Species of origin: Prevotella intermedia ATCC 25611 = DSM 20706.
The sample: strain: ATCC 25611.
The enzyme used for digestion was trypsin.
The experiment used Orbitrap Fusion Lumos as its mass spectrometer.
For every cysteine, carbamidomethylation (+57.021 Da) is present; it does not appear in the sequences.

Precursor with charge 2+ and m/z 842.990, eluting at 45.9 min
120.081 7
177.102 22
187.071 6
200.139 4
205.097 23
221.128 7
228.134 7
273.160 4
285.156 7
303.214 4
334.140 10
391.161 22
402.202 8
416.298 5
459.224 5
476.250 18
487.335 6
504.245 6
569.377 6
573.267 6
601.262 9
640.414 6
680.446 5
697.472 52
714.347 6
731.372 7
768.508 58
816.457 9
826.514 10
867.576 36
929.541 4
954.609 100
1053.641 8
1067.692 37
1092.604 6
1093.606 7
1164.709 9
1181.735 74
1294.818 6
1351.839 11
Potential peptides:
  GFEGINLSVAPLALRK (confident)
Modified residues: none | Calculated monoisotopic mass: 1683.9672 Da | Neutral mass: 1683.965 Da
What each peak is:
120.081,F immonium
177.102,a2
187.071,internal EG
200.139,internal IN-CO
205.097,b2
228.134,internal IN
285.156,internal GIN
303.214,y2
334.140,b3
391.161,b4
416.298,y3
476.250,a5
487.335,y4
504.245,b5
601.262,b6-NH3
680.446,y6-NH3
697.472,y6
714.347,b7-NH3
731.372,b7
768.508,y7
867.576,y8
954.609,y9
1067.692,y10
1164.709,y11-NH3
1181.735,y11
1294.818,y12
1351.839,y13